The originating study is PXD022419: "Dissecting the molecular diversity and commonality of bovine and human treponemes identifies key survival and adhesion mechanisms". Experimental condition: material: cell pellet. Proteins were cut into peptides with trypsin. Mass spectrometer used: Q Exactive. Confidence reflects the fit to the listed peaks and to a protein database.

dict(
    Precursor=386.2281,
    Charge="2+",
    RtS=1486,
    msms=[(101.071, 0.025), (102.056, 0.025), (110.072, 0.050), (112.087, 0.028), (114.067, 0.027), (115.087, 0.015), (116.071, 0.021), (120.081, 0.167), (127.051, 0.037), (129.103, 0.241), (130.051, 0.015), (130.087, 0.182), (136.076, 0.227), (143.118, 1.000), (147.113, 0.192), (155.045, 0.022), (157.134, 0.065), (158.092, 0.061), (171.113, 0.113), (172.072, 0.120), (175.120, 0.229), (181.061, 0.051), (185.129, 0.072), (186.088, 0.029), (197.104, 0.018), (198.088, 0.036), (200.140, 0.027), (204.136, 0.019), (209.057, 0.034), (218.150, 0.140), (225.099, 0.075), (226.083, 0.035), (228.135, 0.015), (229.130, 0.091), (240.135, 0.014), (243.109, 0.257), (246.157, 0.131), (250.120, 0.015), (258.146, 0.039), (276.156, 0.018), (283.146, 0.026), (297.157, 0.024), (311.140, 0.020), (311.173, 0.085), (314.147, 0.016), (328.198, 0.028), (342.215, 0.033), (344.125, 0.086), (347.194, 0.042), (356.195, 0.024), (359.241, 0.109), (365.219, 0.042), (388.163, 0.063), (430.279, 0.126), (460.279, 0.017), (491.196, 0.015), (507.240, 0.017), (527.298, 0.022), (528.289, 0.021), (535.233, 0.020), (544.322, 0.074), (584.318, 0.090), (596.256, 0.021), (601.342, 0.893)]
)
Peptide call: GIGNAIAR
Probability correct: 99%
Mods: none
Calculated mass: 770.4399 Da
Matched intensity: 61%
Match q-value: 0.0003
Protein match: 3-oxoacyl-[acyl-carrier-protein] reductase (HMPREF9195_00726, A0AA87NRB6)
Observed mass: 770.442 Da
Order not fixed by the main ion series: G1-I2
Annotated peaks: 112.087 = imm R-NH3 | 143.118 = a2 | 157.134 = internal AI-CO | 158.092 = y1-NH3 | 171.113 = b2 | 172.072 = internal GN | 175.120 = y1 | 185.129 = internal AI | 186.088 = internal NA | 200.140 = a3 | 228.135 = b3 | 229.130 = y2-NH3 | 243.109 = internal GNA | 246.157 = y2 | 342.215 = y3-NH3 | 356.195 = internal IGNA | 359.241 = y3 | 430.279 = y4 | 527.298 = y5-NH3 | 544.322 = y5 | 584.318 = y6-NH3 | 601.342 = y6